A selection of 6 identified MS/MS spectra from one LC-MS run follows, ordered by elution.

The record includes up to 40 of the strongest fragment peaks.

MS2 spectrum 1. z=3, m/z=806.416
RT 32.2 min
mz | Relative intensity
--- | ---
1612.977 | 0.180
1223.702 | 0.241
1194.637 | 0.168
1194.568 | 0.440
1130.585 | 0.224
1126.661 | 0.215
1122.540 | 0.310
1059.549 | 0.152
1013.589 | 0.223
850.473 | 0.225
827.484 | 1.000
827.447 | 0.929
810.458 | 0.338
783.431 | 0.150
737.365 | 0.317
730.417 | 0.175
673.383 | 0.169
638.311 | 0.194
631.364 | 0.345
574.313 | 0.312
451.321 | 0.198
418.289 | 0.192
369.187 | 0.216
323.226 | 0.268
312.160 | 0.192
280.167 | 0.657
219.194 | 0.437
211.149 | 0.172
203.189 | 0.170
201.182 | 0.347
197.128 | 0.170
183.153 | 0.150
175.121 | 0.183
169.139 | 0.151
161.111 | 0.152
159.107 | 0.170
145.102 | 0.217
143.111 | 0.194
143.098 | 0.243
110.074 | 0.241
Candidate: [iTRAQ8plex]-GM[Oxidation]EVIDTGAPLSVPVGGATLGR, high, 90%
Cleavages seen: 9 of 21
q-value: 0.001
Order not shown by the fragments: G1-E3, V4-I5, D6-A9, S12-V13, G16-G21
Fragment ions: y1 175.121, y7 631.364, b3 638.311, y8 730.417, y9-NH3 810.458, y9 827.484, b5 850.473, y11 1013.589, y12 1126.661, y13 1223.702

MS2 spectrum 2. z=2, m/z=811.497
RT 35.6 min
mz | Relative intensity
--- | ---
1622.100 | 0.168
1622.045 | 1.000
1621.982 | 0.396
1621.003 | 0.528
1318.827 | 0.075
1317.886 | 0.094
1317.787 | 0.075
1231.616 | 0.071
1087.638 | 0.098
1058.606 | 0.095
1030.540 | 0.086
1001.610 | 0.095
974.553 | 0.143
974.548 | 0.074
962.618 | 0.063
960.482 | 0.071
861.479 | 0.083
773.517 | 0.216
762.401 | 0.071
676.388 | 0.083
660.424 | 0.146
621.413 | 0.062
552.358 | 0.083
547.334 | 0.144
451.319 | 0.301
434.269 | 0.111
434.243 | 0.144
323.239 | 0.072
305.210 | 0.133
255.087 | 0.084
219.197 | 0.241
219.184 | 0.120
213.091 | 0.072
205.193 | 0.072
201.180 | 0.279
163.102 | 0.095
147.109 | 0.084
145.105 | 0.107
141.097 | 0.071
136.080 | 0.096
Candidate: [iTRAQ8plex]-EIILVEGLK[iTRAQ8plex], very high, 98%
Cleavages seen: 5 of 8
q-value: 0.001
Order not shown by the fragments: E1-I2, V5-E6, G7-L8
Fragment ions: tag ion 305.210, y1 451.319, b2 547.334, y3 621.413, b3 660.424, b4 773.517, y6 962.618, b6 1001.610

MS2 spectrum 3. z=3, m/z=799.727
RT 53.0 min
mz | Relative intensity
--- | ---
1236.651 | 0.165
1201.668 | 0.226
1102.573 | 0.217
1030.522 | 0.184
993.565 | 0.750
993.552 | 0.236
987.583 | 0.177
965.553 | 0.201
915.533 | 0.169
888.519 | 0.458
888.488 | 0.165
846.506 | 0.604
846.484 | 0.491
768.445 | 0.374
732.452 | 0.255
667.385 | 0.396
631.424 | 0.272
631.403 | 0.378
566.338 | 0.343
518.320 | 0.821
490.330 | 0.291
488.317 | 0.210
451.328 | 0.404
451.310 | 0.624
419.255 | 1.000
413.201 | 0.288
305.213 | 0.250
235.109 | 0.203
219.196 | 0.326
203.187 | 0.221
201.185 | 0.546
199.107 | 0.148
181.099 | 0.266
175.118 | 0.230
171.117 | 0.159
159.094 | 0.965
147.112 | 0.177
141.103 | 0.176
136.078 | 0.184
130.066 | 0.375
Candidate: [iTRAQ8plex]-NVLTNFWGMDFTTDK[iTRAQ8plex], very high, 99%
Cleavages seen: 12 of 14
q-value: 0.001
Order not shown by the fragments: W7-G8, D10-F11
Fragment ions: immonium W 159.094, b1 419.255, y1 451.310, a2 490.330, b2 518.320, y2 566.338, b3 631.403, y3 667.385, b4 732.452, y4 768.445, b5 846.506, b6 993.565, y6 1030.522, b8 1236.651

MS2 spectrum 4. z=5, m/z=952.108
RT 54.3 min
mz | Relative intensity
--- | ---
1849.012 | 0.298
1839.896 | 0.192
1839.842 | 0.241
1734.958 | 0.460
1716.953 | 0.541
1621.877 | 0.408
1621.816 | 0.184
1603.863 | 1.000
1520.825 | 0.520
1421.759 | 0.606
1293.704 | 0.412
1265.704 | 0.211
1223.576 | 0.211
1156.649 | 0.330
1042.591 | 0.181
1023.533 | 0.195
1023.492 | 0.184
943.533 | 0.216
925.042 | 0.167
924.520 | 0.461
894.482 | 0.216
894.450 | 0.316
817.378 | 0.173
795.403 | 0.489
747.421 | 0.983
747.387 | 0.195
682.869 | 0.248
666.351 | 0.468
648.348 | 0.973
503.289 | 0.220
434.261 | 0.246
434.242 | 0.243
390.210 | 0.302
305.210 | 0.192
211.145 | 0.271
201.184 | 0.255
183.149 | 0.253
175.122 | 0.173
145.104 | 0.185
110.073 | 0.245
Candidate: [iTRAQ8plex]-EVDVPVVGGHAGVTILPLLSQVK[iTRAQ8plex]PPSSFTAEEVEYLTNR, very high, 99%
Cleavages seen: 22 of 38
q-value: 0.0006
Order not shown by the fragments: V2-D3, P5-V6, P17-K23, P24-T29, A30-E31, T37-N38
Fragment ions: immonium H 110.073, y1 175.122, internal-LP-CO 183.149, internal-LP 211.145, tag ion 305.210, y3 390.210, b1 434.261, y4 503.289, b3 648.348, y5 666.351, b11 2+ 682.869, b4 747.421, y6 795.403, y7 894.482, b16 2+ 924.520, b6 943.533, y8 1023.492, b7 1042.591, b9 1156.649, y10 1223.576, a10 1265.704, b10 1293.704, b12 1421.759, b13 1520.825, b14-H2O 1603.863, b14 1621.877, b15-H2O 1716.953, b15 1734.958, y16 1839.896, y32-H2O 2+ 1849.012

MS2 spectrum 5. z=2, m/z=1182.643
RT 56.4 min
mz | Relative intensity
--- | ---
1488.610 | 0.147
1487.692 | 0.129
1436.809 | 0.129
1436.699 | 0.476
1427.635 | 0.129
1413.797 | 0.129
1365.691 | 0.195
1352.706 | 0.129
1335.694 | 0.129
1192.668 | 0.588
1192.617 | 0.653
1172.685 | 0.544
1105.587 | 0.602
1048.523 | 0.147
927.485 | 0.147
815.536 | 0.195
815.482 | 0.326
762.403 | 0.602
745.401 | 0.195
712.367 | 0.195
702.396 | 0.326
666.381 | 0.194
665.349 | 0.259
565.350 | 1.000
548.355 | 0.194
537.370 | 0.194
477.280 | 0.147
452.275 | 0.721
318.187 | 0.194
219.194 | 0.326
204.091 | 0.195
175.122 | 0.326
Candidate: [iTRAQ8plex]-FLHIIEDSPVFPVIYDR, high, 90%
Cleavages seen: 5 of 16
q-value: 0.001
Order not shown by the fragments: L2-D7, P9-F11, V13-R17
Fragment ions: b1 452.275, y5 665.349, y6 762.403, y9 1105.587, y10 1192.617

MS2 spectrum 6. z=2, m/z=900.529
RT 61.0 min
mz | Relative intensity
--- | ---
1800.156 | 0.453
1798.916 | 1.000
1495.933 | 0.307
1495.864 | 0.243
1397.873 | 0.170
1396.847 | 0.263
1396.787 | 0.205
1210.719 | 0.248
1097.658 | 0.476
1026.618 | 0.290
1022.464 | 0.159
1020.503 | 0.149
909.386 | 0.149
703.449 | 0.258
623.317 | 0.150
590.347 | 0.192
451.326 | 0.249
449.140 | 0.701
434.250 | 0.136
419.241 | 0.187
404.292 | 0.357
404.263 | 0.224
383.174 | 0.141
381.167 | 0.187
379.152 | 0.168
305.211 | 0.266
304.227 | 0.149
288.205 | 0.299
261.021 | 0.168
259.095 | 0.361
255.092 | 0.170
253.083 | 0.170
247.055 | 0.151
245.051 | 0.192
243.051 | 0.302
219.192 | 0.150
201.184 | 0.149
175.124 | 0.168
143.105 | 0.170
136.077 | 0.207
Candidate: [iTRAQ8plex]-VWIAAGDIILVGLR, high, 90%
Cleavages seen: 4 of 13
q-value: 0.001
Order not shown by the fragments: W2-I3, A5-G12, L13-R14
Fragment ions: y2 288.205, b3 703.449, y10 1026.618, y11 1097.658, y13 1396.847

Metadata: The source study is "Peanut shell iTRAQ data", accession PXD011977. This one is from Arachis hypogaea. Conditions of this sample: run type: fraction series; material: shell; extract: high-pH reversed-phase peptide fraction; itraq channels: mixed treatment conditions. Digestion was done with trypsin. Instrument for these spectra: TripleTOF 5600.